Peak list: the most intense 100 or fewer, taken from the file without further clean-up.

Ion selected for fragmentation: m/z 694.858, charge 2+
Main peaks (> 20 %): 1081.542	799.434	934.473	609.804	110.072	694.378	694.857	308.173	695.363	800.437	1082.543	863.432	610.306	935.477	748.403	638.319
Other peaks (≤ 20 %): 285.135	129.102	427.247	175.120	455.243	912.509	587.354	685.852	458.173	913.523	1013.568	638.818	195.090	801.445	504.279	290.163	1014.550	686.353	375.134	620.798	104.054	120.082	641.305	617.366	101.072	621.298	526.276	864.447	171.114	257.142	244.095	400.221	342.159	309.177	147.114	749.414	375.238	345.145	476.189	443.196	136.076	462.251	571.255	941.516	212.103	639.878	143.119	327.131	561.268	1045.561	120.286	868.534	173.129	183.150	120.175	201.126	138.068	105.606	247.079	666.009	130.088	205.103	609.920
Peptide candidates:
#1 LGHFADMIETVR, very high
Modifications: none; Theoretical neutral mass: 1387.6918 Da; Bonds covered: 10 of 11; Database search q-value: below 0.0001; Protein: Phosphate regulon transcriptional regulatory protein PhoB (C3Y92_19090, A0A4P6HSV1); Location: 208-219
Identified fragments:
- 104.05: imm M
- 110.07: imm H
- 120.08: imm F
- 143.12: a2
- 171.11: b2
- 173.13: TV-CO internal
- 175.12: y1
- 195.09: GH internal
- 201.13: TV internal
- 257.14: HF-CO internal
- 285.14: HF internal
- 290.16: b3-H2O
- 308.17: b3
- 309.18: b3 isotope
- 342.16: GHF internal
- 375.24: y3
- 427.25: a4
- 455.24: b4
- 504.28: y4
- 526.28: b5
- 609.80: y10(2+)
- 610.31: y10(2+) isotope
- 617.37: y5
- 638.32: y11(2+)
- 638.82: y11(2+) isotope
- 641.31: b6
- 685.85: precursor-H2O(2+)
- 686.35: precursor-H2O(2+) isotope
- 694.86: precursor(2+)
- 695.36: precursor(2+) isotope
- 748.40: y6
- 863.43: y7
- 934.47: y8
- 935.48: y8 isotope
- 1081.54: y9
- 1082.54: y9 isotope
Likely co-fragmented peptide: MDQTLPDIEAVR, 2+, precursor 694.35. Ions: b3 375.13, y5 587.35, y7 799.43, y9 1013.57

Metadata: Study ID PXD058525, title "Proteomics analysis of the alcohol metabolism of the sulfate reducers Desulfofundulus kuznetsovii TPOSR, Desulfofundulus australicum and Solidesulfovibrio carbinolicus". Recorded for this sample: material: cells; genotype: wild type; treatment: electron donor: ethanol; dose: 20 mM; medium: sulfate basal medium with cobalt and vitamin B12; time: mid-exponential phase. The peptides come from proteins digested with trypsin. MS2 spectra: HCD, acquired on Orbitrap Exploris 480.